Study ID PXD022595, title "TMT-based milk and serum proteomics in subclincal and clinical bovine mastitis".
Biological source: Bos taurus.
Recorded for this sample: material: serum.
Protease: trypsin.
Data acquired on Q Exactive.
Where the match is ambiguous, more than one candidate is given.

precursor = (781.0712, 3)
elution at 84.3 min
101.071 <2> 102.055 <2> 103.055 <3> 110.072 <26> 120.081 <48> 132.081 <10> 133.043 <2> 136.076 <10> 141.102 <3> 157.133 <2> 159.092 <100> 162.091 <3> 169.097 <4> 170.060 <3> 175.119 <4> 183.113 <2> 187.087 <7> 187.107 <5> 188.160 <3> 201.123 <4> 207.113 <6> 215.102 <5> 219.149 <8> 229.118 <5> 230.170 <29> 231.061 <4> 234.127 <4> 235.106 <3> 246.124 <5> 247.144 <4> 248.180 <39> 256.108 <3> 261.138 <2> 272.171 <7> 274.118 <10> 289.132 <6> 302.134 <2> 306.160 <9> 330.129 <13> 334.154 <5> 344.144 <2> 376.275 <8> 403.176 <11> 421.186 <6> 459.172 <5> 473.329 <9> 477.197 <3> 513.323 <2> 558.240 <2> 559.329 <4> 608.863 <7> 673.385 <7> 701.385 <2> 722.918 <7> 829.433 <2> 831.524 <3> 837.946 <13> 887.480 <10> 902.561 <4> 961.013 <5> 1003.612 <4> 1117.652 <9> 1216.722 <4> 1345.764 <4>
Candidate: FSWFVDDVEVNTATTK(tmt)PR (prob. 99%)
Monoisotopic mass: 2340.1953 Da
Mass error: -1.5 ppm
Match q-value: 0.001
Source protein: Ig-like domain-containing protein (A0A3Q1M3L6)
Location: 181-198
Protein's organism: Bos taurus
Observed mass: 2340.192 Da
Assignments:
m/z 102.06: E immonium
m/z 120.08: F immonium
m/z 159.09: W immonium
m/z 175.12: y1
m/z 187.11: internal VD-CO
m/z 201.12: internal VE-CO
m/z 207.11: a2
m/z 215.10: internal VD
m/z 219.15: internal FV-CO
m/z 229.12: internal VE
m/z 230.17: intact tag
m/z 231.06: internal DD
m/z 235.11: b2
m/z 246.12: internal SW-CO
m/z 247.14: internal FV
m/z 256.11: internal SW-H2O
m/z 272.17: y2
m/z 274.12: internal SW
m/z 306.16: internal WF-CO
m/z 330.13: internal VDD
m/z 334.15: internal WF
m/z 344.14: internal DVE
m/z 403.18: b3-H2O
m/z 421.19: b3
m/z 459.17: internal DDVE
m/z 477.20: internal FVDD
m/z 559.33: y8^2
m/z 608.86: y9^2
m/z 673.39: y10^2
m/z 722.92: y11^2
m/z 829.43: y13-NH3^2
m/z 831.52: y5
m/z 837.95: y13^2
m/z 887.48: y14^2
m/z 902.56: y6
m/z 961.01: y15^2
m/z 1003.61: y7
m/z 1117.65: y8
m/z 1216.72: y9
m/z 1345.76: y10